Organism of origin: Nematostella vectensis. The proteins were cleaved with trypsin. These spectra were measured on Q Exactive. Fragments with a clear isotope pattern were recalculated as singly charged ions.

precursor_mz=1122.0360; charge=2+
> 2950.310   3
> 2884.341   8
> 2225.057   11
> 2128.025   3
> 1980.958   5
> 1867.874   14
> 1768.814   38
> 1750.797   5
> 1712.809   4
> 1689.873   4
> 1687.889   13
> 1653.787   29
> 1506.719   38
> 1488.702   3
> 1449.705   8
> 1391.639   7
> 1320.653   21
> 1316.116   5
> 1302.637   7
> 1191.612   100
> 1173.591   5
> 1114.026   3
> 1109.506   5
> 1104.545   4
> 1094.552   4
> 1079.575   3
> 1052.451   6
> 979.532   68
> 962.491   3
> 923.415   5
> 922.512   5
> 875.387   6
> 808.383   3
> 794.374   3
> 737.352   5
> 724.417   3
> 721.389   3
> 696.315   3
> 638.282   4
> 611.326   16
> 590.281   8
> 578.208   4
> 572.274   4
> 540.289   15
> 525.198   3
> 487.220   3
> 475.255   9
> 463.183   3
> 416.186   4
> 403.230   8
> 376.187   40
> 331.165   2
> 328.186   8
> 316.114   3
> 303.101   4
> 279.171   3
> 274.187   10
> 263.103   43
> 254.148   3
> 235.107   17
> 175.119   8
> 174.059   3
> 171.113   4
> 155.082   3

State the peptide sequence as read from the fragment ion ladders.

A neutral mass of 2242.057 Da follows from the precursor at m/z 1122.0360 with charge 2+.

Series: y; read from: C-terminus; start: water plus a proton (19.018):
y1 175.119: +156.101 = R
y2 274.187: +99.068 = V
y3 403.230: +129.043 = E
y4 540.289: +137.059 = H
y5 611.326: +71.037 = A
y6 724.417: +113.091 = L/I
y8 922.512: +198.095 = possibly P + T
y9 979.532: +57.020 = G
y10 1094.552: +115.020 = D
y11 1191.612: +97.060 = P
y12 1320.653: +129.041 = E
y13 1449.705: +129.052 = E
y14 1506.719: +57.014 = G
y15 1653.787: +147.068 = F
y16 1768.814: +115.027 = D
y17 1867.874: +99.060 = V
y18 1980.958: +113.084 = L/I
y19 2128.025: +147.067 = F
Intact peptide (MH+) less the final y ion: 115.04 = D

For the b series, read from the N-terminus and start from a proton (1.007):
b2 263.103: +262.096 = possibly D + F, or M + M
b3 376.187: +113.084 = L/I
b4 475.255: +99.068 = V
b5 590.281: +115.026 = D
b6 737.352: +147.071 = F
b7 794.374: +57.022 = G
b8 923.415: +129.041 = E
b9 1052.451: +129.036 = E

The steps fix DFLVDFGEEPDG<198.095>LAHEVR, where a mass stands for residues that they leave open. Mass does not tell L from I, so L stands for either.

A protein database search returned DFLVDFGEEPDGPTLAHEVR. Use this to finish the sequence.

198.095: PT, 198.100 by calculation
Total: 2242.054 Da calculated, 2242.057 Da from the precursor.

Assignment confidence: 99%
Fragment assignments:
155.082  internal GP
175.119  y1
235.107  a2
263.103  b2
274.187  y2
316.114  internal GEE
328.186  internal LVD
376.187  b3
403.230  y3
463.183  internal FGEE
475.255  b4
540.289  y4
572.274  b5-H2O
590.281  b5
611.326  y5
724.417  y6
737.352  b6
794.374  b7
922.512  y8
923.415  b8
979.532  y9
1052.451  b9
1094.552  y10
1173.591  y11-H2O
1191.612  y11
1302.637  y12-H2O
1320.653  y12
1449.705  y13
1488.702  y14-H2O
1506.719  y14
1653.787  y15
1750.797  y16-H2O
1768.814  y16
1867.874  y17
1980.958  y18
2128.025  y19